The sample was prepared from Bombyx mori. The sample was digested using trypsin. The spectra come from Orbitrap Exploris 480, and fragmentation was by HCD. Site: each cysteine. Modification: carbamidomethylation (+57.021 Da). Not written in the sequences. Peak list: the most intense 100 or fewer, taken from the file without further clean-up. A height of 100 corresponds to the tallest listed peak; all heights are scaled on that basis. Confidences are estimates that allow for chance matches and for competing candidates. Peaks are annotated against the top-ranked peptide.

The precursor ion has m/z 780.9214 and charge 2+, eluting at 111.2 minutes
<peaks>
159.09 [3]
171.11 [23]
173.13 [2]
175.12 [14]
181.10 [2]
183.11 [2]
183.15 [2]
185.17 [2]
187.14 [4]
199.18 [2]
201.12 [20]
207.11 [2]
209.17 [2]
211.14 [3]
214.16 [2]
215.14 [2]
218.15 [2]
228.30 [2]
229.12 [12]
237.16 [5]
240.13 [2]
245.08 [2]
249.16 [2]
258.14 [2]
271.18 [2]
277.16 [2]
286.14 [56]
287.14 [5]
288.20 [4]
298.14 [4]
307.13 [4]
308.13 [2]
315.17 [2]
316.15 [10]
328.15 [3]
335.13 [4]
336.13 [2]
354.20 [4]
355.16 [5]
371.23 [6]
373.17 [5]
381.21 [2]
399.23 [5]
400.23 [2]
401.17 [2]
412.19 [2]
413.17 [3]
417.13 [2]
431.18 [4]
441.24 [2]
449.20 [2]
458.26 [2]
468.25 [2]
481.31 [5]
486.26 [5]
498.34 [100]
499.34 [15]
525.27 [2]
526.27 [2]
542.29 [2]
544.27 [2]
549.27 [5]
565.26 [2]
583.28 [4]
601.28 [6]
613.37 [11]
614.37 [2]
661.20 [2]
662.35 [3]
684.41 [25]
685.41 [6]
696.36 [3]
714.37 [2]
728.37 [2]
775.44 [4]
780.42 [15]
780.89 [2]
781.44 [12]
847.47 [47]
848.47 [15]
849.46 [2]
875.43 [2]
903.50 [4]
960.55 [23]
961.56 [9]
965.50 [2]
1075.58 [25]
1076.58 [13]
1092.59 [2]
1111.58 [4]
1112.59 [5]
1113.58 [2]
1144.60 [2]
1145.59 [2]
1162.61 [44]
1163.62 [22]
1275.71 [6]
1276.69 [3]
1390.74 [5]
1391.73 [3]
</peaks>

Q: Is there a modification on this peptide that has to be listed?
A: No modification to report.

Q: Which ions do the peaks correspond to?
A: 175.12 = y1; 288.20 = y2; 498.34 = y4; 613.37 = y5; 684.41 = y6; 847.47 = y7; 960.55 = y8; 1075.58 = y9; 1162.61 = y10; 1275.71 = y11; 171.11 = b2; 286.14 = b3; 399.23 = b4; 486.26 = b5; 601.28 = b6; 714.37 = b7; 271.18 = y2-17; 481.31 = y4-17; 1144.60 = y10-18; 1145.59 = y10-17; 381.21 = b4-18; 468.25 = b5-18; 583.28 = b6-18; 696.36 = b7-18; 258.14 = a3; 371.23 = a4; 458.26 = a5; 173.13 = int. LS-28; 183.11 = int. LS-18; 183.15 = int. PI-28; 201.12 = int. LS; 211.14 = int. PI; 229.12 = int. LD; 249.16 = int. LY-28; 277.16 = int. LY; 298.14 = int. DLS-18; 316.15 = int. DLS; 431.18 = int. DLSD; 287.14 = b3 M+1; 400.23 = b4 M+1; 499.34 = y4 M+1; 614.37 = y5 M+1; 685.41 = y6 M+1; 848.47 = y7 M+1; 961.56 = y8 M+1; 1076.58 = y9 M+1; 1163.62 = y10 M+1

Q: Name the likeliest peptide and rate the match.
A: {"GLDLSDLYADPILR": "confident, 99%"}